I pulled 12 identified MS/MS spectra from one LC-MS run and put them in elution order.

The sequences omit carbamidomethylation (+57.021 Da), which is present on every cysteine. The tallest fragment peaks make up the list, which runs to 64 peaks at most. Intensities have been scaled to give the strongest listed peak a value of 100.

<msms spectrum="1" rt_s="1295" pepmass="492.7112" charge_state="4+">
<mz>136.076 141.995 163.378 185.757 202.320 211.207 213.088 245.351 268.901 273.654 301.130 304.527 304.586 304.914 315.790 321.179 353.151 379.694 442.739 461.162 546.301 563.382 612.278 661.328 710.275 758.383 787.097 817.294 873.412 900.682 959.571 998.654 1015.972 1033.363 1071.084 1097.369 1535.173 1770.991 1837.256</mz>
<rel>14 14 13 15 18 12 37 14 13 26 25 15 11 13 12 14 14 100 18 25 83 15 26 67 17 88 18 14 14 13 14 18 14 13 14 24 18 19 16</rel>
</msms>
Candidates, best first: {"ICYHM[Oxidation]GSETDPDQRDK": "probable, 90%"}
Share of listed intensity explained: 54%; From protein: Peroxisomal sarcosine oxidase (pipox, A0A8C4E2U3); Protein positions: 271-286
Annotated peaks:
m/z 379.694: y6 2+
m/z 758.383: y6
m/z 546.301: y4
m/z 661.328: y5
m/z 213.088: int DP
m/z 612.278: int PDQRD
m/z 273.654: y4 2+
m/z 301.130: int YH
m/z 461.162: int CYH
m/z 136.076: imm. Y
m/z 873.412: y7

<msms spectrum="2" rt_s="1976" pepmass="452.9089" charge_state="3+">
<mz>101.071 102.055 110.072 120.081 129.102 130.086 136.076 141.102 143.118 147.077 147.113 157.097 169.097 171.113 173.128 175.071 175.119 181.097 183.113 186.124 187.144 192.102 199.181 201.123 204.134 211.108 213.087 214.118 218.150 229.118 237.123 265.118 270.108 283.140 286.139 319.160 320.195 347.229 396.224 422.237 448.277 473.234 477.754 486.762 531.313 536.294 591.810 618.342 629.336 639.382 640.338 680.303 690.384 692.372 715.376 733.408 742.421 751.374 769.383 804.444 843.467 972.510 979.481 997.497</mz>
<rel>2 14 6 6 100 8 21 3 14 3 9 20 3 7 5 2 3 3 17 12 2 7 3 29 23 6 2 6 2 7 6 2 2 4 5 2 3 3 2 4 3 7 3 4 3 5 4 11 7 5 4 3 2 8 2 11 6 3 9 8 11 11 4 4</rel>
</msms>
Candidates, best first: {"GVEVETLRPGDGK": "confident, 99%"}
Share of listed intensity explained: 59%; From protein: peptidylprolyl isomerase (LOC127365409, A0A8P4G2E0); Protein positions: 2-14
Annotated peaks:
m/z 129.102: a2
m/z 201.123: int VE-CO
m/z 204.134: y2
m/z 157.097: b2
m/z 102.055: imm. E
m/z 186.124: y2-H2O
m/z 843.467: y8
m/z 972.510: y9
m/z 147.113: y1
m/z 130.086: y1-NH3
m/z 473.234: y5
m/z 229.118: int VE
m/z 629.336: y6
m/z 211.108: int VE-H2O
m/z 742.421: y7
m/z 237.123: y5 2+
m/z 286.139: b3
m/z 536.294: y10 2+
m/z 422.237: y8 2+
m/z 591.810: y11-H2O 2+
m/z 486.762: y9 2+
m/z 477.754: y9-H2O 2+
m/z 270.108: int PGD
m/z 319.160: y3

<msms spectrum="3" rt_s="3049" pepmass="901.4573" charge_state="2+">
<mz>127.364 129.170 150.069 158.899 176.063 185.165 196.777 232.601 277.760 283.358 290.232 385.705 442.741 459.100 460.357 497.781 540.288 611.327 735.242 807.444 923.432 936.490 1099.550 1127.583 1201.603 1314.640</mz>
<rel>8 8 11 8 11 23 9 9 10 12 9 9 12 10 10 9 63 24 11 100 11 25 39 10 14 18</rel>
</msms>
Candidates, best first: {"LVSTSNTYEPVAPGNPR": "probable, 90%"}
Share of listed intensity explained: 60%; From protein: Thiamine pyrophosphokinase 1 (tpk1, A0A8P4KIB6); Protein positions: 370-386
Annotated peaks:
m/z 807.444: y8
m/z 540.288: y5
m/z 1099.550: y10
m/z 936.490: y9
m/z 611.327: y6
m/z 185.165: a2
m/z 1314.640: y12

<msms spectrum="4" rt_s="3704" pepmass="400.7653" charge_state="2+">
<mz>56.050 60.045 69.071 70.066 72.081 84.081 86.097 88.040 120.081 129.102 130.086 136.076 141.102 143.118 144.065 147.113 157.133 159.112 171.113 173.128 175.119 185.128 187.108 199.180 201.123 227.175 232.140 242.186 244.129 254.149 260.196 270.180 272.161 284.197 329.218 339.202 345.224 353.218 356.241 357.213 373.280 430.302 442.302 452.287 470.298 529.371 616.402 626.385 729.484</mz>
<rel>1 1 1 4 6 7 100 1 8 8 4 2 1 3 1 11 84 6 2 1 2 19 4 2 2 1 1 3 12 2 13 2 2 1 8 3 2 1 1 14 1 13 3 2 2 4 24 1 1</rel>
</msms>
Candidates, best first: {"ALSVGLIK": "confident, 99%"}
Share of listed intensity explained: 89%; From protein: 26S proteasome non-ATPase regulatory subunit 13 (psmd13, A0A8C4I254); Protein positions: 318-325
Annotated peaks:
m/z 86.097: imm. L/I
m/z 157.133: a2
m/z 616.402: y6
m/z 185.128: b2
m/z 357.213: int LSVG
m/z 430.302: y4
m/z 260.196: y2
m/z 244.129: int SVG
m/z 147.113: y1
m/z 129.102: y1-H2O
m/z 84.081: imm. K-NH3
m/z 72.081: imm. V
m/z 159.112: int SV-CO
m/z 130.086: y1-NH3
m/z 187.108: int SV
m/z 529.371: y5
m/z 242.186: y2-H2O
m/z 143.118: int GL-CO
m/z 270.180: int VGL
m/z 171.113: int GL
m/z 272.161: b3
m/z 201.123: int LS
m/z 199.180: int LI-CO
m/z 254.149: b3-H2O
m/z 284.197: int GLI
m/z 373.280: y3
m/z 60.045: imm. S
m/z 729.484: y7
m/z 173.128: int LS-CO
m/z 353.218: b4-H2O
m/z 356.241: y7-H2O 2+
m/z 227.175: int LI

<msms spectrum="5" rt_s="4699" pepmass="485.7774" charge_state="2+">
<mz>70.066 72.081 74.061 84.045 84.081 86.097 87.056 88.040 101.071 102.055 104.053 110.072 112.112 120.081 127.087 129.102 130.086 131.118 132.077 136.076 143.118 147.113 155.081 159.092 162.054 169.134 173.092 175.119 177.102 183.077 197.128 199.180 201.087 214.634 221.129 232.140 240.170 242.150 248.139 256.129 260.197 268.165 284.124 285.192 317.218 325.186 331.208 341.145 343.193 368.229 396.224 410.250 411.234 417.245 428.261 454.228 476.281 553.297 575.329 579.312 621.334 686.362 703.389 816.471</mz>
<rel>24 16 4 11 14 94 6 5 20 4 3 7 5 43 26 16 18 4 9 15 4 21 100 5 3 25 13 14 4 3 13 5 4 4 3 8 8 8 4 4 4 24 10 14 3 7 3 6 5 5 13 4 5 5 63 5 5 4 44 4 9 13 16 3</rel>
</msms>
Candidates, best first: {"GPLQHKYK": "probable, 90%"}
Share of listed intensity explained: 58%; From protein: [histone H3]-lysine(4) N-methyltransferase (kmt2ba, A0A8P4KBI3); Protein positions: 1250-1257
Annotated peaks:
m/z 155.081: b2
m/z 86.097: imm. L/I
m/z 575.329: y4
m/z 127.087: a2
m/z 268.165: b3
m/z 70.066: imm. P
m/z 147.113: y1
m/z 101.071: imm. Q
m/z 130.086: y1-NH3
m/z 703.389: y5
m/z 129.102: y1-H2O
m/z 136.076: imm. Y
m/z 84.081: imm. K-NH3
m/z 396.224: b4
m/z 686.362: y5-NH3
m/z 84.045: imm. Q-NH3
m/z 242.150: int LQ
m/z 240.170: a3
m/z 110.072: imm. H
m/z 368.229: a4
m/z 816.471: y6

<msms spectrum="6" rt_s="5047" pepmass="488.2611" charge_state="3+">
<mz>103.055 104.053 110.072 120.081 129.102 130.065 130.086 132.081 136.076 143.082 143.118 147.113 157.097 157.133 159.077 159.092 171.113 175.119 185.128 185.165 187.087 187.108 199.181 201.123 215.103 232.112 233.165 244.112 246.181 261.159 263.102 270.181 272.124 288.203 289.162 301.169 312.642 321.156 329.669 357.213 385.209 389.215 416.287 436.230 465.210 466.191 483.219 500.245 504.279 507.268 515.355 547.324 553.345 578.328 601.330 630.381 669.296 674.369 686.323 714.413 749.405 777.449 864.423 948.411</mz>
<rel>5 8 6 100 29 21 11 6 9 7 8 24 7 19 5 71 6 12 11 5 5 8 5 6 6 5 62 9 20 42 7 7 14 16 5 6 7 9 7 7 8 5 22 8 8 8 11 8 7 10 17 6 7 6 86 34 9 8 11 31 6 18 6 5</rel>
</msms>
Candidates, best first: {"KENQWFDVGIVK": "confident, 99%"}
Share of listed intensity explained: 43%; From protein: Host cell factor 1 (HCFC1A, E6ZFQ6); Protein positions: 1499-1510
Annotated peaks:
m/z 120.081: imm. F
m/z 159.092: imm. W
m/z 630.381: y6
m/z 129.102: y1-H2O
m/z 147.113: y1
m/z 416.287: y4
m/z 246.181: y2
m/z 777.449: y7
m/z 515.355: y5
m/z 272.124: int DVG
m/z 130.086: y1-NH3
m/z 686.323: b5
m/z 483.219: b4-NH3
m/z 669.296: b5-NH3
m/z 385.209: int DVGI
m/z 500.245: b4
m/z 270.181: int VGI
m/z 948.411: b7

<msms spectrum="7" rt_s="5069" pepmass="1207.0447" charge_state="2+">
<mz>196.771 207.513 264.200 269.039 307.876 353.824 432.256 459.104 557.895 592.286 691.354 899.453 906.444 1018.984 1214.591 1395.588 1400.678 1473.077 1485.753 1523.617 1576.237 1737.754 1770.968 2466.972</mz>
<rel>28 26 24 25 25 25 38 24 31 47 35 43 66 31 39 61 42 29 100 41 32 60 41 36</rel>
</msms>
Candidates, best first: {"VLGENYTLEDEEDSQVCTVGR": "probable, 90%"}
Share of listed intensity explained: 30%; From protein: 116 kDa U5 small nuclear ribonucleoprotein component (eftud2, A0A8C4NSU7); Protein positions: 508-528
Annotated peaks:
m/z 906.444: y8
m/z 1737.754: y15
m/z 592.286: y5
m/z 1523.617: y13
m/z 432.256: y4
m/z 691.354: y6

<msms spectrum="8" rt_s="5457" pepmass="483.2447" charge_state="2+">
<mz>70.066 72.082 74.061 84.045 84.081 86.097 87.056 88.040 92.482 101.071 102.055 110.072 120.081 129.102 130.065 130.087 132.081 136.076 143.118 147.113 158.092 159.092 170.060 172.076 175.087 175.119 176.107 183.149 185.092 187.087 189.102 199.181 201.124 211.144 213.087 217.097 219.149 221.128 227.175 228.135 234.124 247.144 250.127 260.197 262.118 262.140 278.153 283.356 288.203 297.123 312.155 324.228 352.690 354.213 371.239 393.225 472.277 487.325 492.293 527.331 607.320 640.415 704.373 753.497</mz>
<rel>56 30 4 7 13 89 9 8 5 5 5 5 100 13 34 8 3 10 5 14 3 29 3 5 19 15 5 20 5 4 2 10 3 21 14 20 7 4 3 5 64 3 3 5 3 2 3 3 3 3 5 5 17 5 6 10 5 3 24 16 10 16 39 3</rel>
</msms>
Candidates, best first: {"NFPDVFAR": "confident, 99%"}
Share of listed intensity explained: 48%; From protein: Density-regulated protein (denr, A0A8P4KLF0); Protein positions: 59-66
Annotated peaks:
m/z 120.081: imm. F
m/z 234.124: a2
m/z 70.066: imm. P
m/z 704.373: y6
m/z 72.082: imm. V
m/z 492.293: y4
m/z 352.690: y6 2+
m/z 175.119: y1
m/z 213.087: int PD
m/z 607.320: y5
m/z 393.225: y3
m/z 87.056: a1
m/z 88.040: imm. D
m/z 219.149: int VF-CO
m/z 312.155: int PDV
m/z 185.092: int PD-CO
m/z 158.092: y1-NH3
m/z 247.144: int VF
m/z 262.118: b2

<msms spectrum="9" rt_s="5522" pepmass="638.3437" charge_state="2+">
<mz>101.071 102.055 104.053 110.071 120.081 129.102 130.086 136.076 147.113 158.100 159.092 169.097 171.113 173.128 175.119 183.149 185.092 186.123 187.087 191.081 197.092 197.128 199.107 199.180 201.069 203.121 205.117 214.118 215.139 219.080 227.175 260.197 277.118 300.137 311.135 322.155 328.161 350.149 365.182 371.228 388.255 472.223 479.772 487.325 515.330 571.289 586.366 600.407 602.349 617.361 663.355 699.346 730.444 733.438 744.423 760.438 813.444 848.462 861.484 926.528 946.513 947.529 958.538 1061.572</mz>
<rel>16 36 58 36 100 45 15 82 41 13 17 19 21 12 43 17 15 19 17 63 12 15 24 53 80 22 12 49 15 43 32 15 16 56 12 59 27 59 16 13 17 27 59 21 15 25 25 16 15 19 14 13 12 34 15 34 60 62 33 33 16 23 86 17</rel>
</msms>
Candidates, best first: {"MSVPTCLVQLK": "confident, 99%"}
Share of listed intensity explained: 36%; From protein: COMM domain-containing protein (commd9, A0A8P4K4G7); Protein positions: 140-150
Annotated peaks:
m/z 958.538: y8
m/z 201.069: b2-H2O
m/z 479.772: y8 2+
m/z 104.053: imm. M
m/z 300.137: b3-H2O
m/z 129.102: y1-H2O
m/z 219.080: b2
m/z 147.113: y1
m/z 760.438: y6
m/z 861.484: y7
m/z 472.223: int PTCL
m/z 571.289: int PTCLV
m/z 487.325: y4
m/z 388.255: y3
m/z 101.071: imm. Q
m/z 600.407: y5
m/z 260.197: y2
m/z 130.086: y1-NH3
m/z 699.346: int PTCLVQ
m/z 371.228: y3-NH3

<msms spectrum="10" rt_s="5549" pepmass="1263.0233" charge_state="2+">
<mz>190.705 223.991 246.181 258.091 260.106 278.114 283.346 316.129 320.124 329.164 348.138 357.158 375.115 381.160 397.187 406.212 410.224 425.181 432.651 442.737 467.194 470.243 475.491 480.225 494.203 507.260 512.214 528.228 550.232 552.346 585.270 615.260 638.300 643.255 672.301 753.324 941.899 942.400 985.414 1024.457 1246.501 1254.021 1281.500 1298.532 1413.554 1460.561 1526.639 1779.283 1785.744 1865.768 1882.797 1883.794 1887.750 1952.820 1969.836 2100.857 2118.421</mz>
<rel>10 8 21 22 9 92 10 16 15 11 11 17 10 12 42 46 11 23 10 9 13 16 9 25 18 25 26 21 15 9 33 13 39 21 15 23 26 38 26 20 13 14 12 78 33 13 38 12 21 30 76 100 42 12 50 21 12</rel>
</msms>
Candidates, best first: {"GGYFMSPCVLDNCRDDMTCVK": "confident, 99%"}
Share of listed intensity explained: 75%; From protein: Aldehyde dehydrogenase 9 family, member A1a, tandem duplicate 2 (LOC127350611, A0A8P4JYZ5); Protein positions: 421-441
Annotated peaks:
m/z 1883.794: y15 13C
m/z 278.114: b3
m/z 1298.532: y10
m/z 1882.797: y15
m/z 1969.836: y16
m/z 406.212: y3
m/z 1887.750: b16
m/z 397.187: a4
m/z 638.300: y5
m/z 1526.639: y12
m/z 942.400: y15 2+ 13C
m/z 585.270: int PCVLD
m/z 1413.554: y11
m/z 1865.768: y15-NH3
m/z 941.899: y15 2+
m/z 985.414: y16 2+
m/z 507.260: y4
m/z 425.181: b4
m/z 753.324: y6
m/z 258.091: int PC
m/z 246.181: y2
m/z 1785.744: y14
m/z 643.255: b6
m/z 2100.857: y17
m/z 1024.457: y8
m/z 357.158: int PCV
m/z 470.243: int PCVL
m/z 1254.021: precursor-H2O 2+
m/z 615.260: a6
m/z 1281.500: y10-NH3
m/z 260.106: b3-H2O

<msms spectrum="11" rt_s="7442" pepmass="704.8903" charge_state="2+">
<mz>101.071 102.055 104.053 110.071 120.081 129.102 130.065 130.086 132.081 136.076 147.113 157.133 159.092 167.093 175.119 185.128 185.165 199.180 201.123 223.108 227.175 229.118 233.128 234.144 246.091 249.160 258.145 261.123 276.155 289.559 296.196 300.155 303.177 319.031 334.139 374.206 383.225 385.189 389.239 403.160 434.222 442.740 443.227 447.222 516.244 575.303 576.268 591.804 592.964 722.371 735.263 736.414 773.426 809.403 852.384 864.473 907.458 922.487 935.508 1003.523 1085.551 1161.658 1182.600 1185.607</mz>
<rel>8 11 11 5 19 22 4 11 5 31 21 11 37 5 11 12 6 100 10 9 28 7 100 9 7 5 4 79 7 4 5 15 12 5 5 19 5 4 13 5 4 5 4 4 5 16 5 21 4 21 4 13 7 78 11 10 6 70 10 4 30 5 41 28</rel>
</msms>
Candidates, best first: {"IIPYLSFGELEK": "confident, 99%"}
Share of listed intensity explained: 71%; From protein: UBR-type domain-containing protein (ubr4, A0A8P4GFQ3); Protein positions: 4650-4661
Annotated peaks:
m/z 233.128: int PY-CO
m/z 199.180: a2
m/z 261.123: int PY
m/z 809.403: y7
m/z 922.487: y8
m/z 1182.600: y10
m/z 136.076: imm. Y
m/z 1085.551: y9
m/z 227.175: b2
m/z 129.102: y1-H2O
m/z 591.804: y10 2+
m/z 147.113: y1
m/z 722.371: y6
m/z 120.081: imm. F
m/z 374.206: int IPY
m/z 575.303: y5
m/z 300.155: int GEL
m/z 389.239: y3
m/z 130.086: y1-NH3
m/z 102.055: imm. E
m/z 201.123: int LS
m/z 276.155: y2
m/z 334.139: int FGE
m/z 447.222: int FGEL
m/z 258.145: y2-H2O

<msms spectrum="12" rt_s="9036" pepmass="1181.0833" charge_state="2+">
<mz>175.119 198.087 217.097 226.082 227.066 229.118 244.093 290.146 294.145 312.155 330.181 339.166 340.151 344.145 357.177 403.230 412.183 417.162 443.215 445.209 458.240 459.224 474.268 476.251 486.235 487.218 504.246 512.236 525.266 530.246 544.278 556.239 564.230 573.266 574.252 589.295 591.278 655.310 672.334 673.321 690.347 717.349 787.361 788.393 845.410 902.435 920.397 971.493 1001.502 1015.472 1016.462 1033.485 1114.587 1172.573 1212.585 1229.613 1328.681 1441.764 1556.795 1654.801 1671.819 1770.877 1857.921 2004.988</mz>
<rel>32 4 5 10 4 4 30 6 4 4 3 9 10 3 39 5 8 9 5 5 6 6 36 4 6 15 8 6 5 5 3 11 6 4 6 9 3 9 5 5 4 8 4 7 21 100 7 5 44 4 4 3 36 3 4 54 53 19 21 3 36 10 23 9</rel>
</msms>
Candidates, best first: {"QDLFSVDDIVDLVGGAQDALDR": "confident, 99%"}
Share of listed intensity explained: 89%; From protein: Reticulon (LOC127350257, A0A8P4G919); Protein positions: 38-59
Annotated peaks:
m/z 902.435: y9
m/z 1229.613: y12
m/z 1328.681: y13
m/z 1001.502: y10
m/z 357.177: b3
m/z 1114.587: y11
m/z 1671.819: y16
m/z 474.268: y4
m/z 175.119: y1
m/z 244.093: b2
m/z 1857.921: y18
m/z 1556.795: y15
m/z 845.410: y8
m/z 1441.764: y14
m/z 487.218: b4-NH3
m/z 1770.877: y17
m/z 340.151: b3-NH3
m/z 226.082: b2-H2O
m/z 589.295: y5
m/z 2004.988: y19
m/z 339.166: b3-H2O
m/z 417.162: int SVDD
m/z 504.246: b4
m/z 717.349: y6
m/z 788.393: y7
m/z 920.397: b8
m/z 574.252: b5-NH3
m/z 486.235: b4-H2O
m/z 290.146: y2
m/z 403.230: y3
m/z 672.334: b6-H2O
m/z 673.321: b6-NH3
m/z 443.215: int VDDI
m/z 227.066: b2-NH3
m/z 229.118: int DL
m/z 787.361: b7-H2O
m/z 1016.462: b9-NH3
m/z 573.266: b5-H2O
m/z 1212.585: y12-NH3
m/z 476.251: a4
m/z 1015.472: b9-H2O
m/z 690.347: b6
m/z 1033.485: b9
m/z 344.145: int DDI
m/z 591.278: b5
m/z 1172.573: precursor-NH3 2+
m/z 1654.801: y16-NH3

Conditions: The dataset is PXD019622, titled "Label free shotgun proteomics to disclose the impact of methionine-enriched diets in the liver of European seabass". Organism of origin: Dicentrarchus labrax. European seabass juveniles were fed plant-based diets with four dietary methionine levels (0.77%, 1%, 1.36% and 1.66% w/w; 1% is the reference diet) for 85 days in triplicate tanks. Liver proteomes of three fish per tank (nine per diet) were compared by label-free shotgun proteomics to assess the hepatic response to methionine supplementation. The sample: material: liver; time: 85 days of feeding. Protein cleavage by trypsin. Acquired on Q Exactive.